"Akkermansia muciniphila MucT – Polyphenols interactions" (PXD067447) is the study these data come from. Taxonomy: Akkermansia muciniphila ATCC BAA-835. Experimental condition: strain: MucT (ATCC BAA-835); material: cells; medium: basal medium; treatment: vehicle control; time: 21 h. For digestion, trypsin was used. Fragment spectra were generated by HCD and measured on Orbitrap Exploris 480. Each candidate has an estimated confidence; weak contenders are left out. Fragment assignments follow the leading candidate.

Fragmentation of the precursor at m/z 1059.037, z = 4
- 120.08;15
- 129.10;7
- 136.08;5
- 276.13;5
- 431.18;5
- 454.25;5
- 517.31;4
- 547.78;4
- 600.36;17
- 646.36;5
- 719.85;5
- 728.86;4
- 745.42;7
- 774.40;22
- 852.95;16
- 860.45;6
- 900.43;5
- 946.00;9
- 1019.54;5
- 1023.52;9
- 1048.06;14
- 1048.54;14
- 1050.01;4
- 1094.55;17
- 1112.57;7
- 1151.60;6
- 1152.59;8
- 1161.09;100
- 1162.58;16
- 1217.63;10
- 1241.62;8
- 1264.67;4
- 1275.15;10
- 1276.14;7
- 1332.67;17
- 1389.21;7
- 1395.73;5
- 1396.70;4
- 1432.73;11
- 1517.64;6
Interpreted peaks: y15++ at 852.95; y17++ at 946.00; y18++ at 1019.54; y19++ at 1048.06; y20++ at 1112.57; y21++ at 1161.09; y21+++ at 774.40; y22++ at 1217.63; y23++ at 1275.15; y24++ at 1332.67; y25++ at 1389.21; y26++ at 1432.73; b3+ at 276.13; b5+ at 517.31; b6+ at 646.36; b7+ at 745.42; b8+ at 860.45; b9+ at 1023.52; b10+ at 1094.55; b10++ at 547.78; b11+ at 1241.62; b13++ at 728.86; b16++ at 900.43; y21-NH3++ at 1152.59; b13-H2O++ at 719.85; internal SLDD at 431.18; imm(F) at 120.08; imm(Y) at 136.08
Peptide matches:
1. FAGKIEVDYAFQSLDDLPEGFSVPEGREKPWGTAHALR (99%)
Mods: none | Chemical formula: C193H286N50O58 | Matched intensity: 78% | Backbone bonds with an ion: 19 of 37 | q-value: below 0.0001 | Neutral mass: 4232.119 Da